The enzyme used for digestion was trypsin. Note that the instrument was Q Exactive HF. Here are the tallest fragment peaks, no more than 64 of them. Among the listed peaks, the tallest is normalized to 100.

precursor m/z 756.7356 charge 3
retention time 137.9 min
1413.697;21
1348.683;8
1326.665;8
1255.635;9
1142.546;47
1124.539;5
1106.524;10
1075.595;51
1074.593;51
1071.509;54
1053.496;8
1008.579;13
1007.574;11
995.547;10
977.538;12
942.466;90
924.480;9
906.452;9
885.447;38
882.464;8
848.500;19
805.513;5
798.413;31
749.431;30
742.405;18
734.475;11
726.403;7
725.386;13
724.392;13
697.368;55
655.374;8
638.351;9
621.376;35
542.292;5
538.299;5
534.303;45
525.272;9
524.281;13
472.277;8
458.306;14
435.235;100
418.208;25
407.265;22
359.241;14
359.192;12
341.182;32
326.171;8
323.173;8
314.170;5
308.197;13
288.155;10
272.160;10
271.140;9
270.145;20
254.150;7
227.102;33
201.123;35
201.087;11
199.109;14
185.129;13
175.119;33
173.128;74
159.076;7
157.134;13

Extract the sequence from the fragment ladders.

The 3+ precursor at m/z 756.7356 corresponds to a neutral mass of 2267.185 Da.

The y ions, taken from the C-terminus, build up from water plus a proton (19.018):
y1 175.119: +156.101 = R
y3 435.235: +260.116 = a gap (could be L/I + M(+15.99), or P + Y, in either order)
y4 534.303: +99.068 = V
y5 697.368: +163.065 = Y
y6 798.413: +101.045 = T
y7 885.447: +87.034 = S
y8 942.466: +57.019 = G
y9 1071.509: +129.043 = E
y10 1142.546: +71.037 = A
y11 1255.635: +113.089 = L/I
y12 1326.665: +71.030 = A
y13 1413.697: +87.032 = S
Spacing between the final y ion and MH+: 854.50 = a gap (residues unknown)

b ions in order from the N-terminus, measured from a proton (1.007):
b2 201.123: +200.116 = a gap (could be L/I + S, or T + V, in either order)
b3 288.155: +87.032 = S
b4 359.192: +71.037 = A
b5 472.277: +113.085 = L/I
b 742.405: +270.128 = a gap (could be N + R, in either order)

Across the two ladders, b 742.405 to the complement of y 1413.697: 113.10 = L/I

Together the steps give <200.116>SAL<270.128>LSALAEGSTYV<260.116>R, with each open stretch written as its mass. L = Leu or Ile.

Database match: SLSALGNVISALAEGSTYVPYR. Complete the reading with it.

200.116 = SL (calculated 200.116)
270.128 = GNV (calculated 270.133)
260.116 = PY (calculated 260.116)
Total: 2267.180 Da calculated, 2267.185 Da from the precursor.

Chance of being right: 0.99
Marked peaks:
157.13 → AL-CO internal
159.08 → SA internal
173.13 → a2
175.12 → y1
185.13 → AL internal
201.09 → AE internal
201.12 → b2
254.15 → LSA-H2O internal
270.15 → b3-H2O
271.14 → GNV internal
272.16 → LSA internal
288.16 → b3
314.17 → LAE internal
341.18 → b4-H2O
359.19 → b4
418.21 → y3-NH3
435.24 → y3
472.28 → b5
534.30 → y4
697.37 → y5
724.39 → b8-H2O
725.39 → b8-NH3
742.41 → b8
798.41 → y6
885.45 → y7
942.47 → y8
995.55 → b11-H2O
1053.50 → y9-H2O
1071.51 → y9
1124.54 → y10-H2O
1142.55 → y10
1255.64 → y11
1326.67 → y12
1413.70 → y13